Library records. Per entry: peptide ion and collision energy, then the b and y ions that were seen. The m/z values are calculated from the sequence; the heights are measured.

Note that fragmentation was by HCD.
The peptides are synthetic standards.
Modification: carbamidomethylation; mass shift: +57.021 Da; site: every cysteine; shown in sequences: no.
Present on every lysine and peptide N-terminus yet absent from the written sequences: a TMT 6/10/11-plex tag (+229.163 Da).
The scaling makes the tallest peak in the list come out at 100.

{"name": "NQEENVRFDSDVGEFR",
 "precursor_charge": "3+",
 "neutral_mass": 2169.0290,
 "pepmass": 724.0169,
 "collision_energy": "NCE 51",
 "peaks": [[175.119,100,"y1"],[322.187,96,"y2"],[344.213,57,"b1"],[451.230,3,"y3"],[472.272,49,"b2"],[508.251,11,"y4"],[550.288,5,"b7^2"],[601.314,42,"b3"],[607.320,50,"y5"],[681.336,6,"b9^2"],[722.347,3,"y6"],[730.357,28,"b4"],[782.365,9,"b11^2"],[809.379,14,"y7"],[844.400,22,"b5"],[924.406,6,"y8"],[943.468,5,"b6"],[1071.474,4,"y9"]]}

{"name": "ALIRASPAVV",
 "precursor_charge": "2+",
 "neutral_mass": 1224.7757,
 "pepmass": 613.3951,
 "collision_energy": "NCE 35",
 "peaks": [[118.086,6,"y1"],[217.155,25,"y2"],[301.207,51,"b1"],[377.760,10,"b5^2"],[385.245,13,"y4"],[414.291,17,"b2"],[421.276,35,"b6^2"],[469.803,7,"b7^2"],[505.321,99,"b8^2"],[527.375,14,"b3"],[554.856,100,"b9^2"],[699.415,7,"y7"],[812.499,8,"y8"],[841.546,7,"b6"],[925.583,23,"y9"],[1009.636,23,"b8"]]}

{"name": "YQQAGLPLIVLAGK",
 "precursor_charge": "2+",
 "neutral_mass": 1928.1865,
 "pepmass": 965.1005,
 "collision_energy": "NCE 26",
 "peaks": [[376.276,15,"y1"],[393.234,21,"b1"],[433.297,32,"y2"],[504.334,24,"y3"],[521.292,19,"b2"],[617.418,24,"y4"],[649.351,20,"b3"],[716.487,19,"y5"],[720.388,27,"b4"],[768.987,2,"y13^2"],[777.409,14,"b5"],[829.571,9,"y6"],[890.493,100,"b6"],[1039.708,87,"y8"],[1100.630,8,"b8"],[1209.813,23,"y10"],[1213.714,13,"b9"],[1280.850,14,"y11"],[1312.783,14,"b10"],[1408.909,10,"y12"],[1425.867,12,"b11"],[1496.904,12,"b12"],[1536.968,9,"y13"],[1553.925,4,"b13"]]}

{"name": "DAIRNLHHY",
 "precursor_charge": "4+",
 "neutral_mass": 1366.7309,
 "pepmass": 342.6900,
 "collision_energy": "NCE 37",
 "peaks": [[182.081,14,"y1"],[228.603,2,"y3^2"],[319.140,32,"y2"],[343.213,75,"b4^2"],[345.197,100,"b1"],[400.235,47,"b5^2"],[416.234,61,"b2"],[456.199,5,"y3"],[456.777,9,"b6^2"],[525.306,8,"b7^2"],[529.318,32,"b3"],[685.419,4,"b4"],[799.462,4,"b5"],[912.546,6,"b6"]]}

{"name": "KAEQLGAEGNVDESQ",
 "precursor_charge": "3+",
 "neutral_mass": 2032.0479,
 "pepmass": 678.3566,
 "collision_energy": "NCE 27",
 "peaks": [[147.076,44,"y1"],[234.108,56,"y2"],[514.829,11,"b5^2"],[578.858,33,"b7^2"],[643.379,44,"b8^2"],[671.890,22,"b9^2"],[728.912,100,"b10^2"],[778.446,67,"b11^2"],[835.959,78,"b12^2"],[900.481,78,"b13^2"],[943.997,33,"b14^2"]]}

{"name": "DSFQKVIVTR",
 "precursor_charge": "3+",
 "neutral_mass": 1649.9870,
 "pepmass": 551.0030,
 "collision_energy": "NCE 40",
 "peaks": [[175.119,93,"y1"],[276.167,14,"y2"],[345.197,33,"b1"],[375.235,13,"y3"],[432.229,22,"b2"],[472.826,5,"y6^2"],[488.319,15,"y4"],[532.811,100,"b5^2"],[536.856,6,"y7^2"],[579.298,21,"b3"],[582.345,93,"b6^2"],[587.388,13,"y5"],[610.390,8,"y8^2"],[638.887,57,"b7^2"],[653.906,50,"y9^2"],[688.421,21,"b8^2"],[707.356,18,"b4"],[738.945,25,"b9^2"],[944.645,3,"y6"],[1072.704,2,"y7"]]}

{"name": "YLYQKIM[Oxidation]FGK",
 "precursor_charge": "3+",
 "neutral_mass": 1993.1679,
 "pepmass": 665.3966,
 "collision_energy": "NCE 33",
 "peaks": [[376.276,80,"y1"],[393.234,56,"b1"],[433.297,35,"y2"],[506.318,27,"b2"],[577.852,51,"b5^2"],[580.366,44,"y3"],[599.375,17,"y6^2"],[634.394,100,"b6^2"],[663.404,89,"y7^2"],[669.381,29,"b3"],[707.912,15,"b7^2"],[727.401,18,"y4"],[744.936,22,"y8^2"],[781.446,14,"b8^2"],[797.440,15,"b4"],[801.478,22,"y9^2"],[840.485,11,"y5"]]}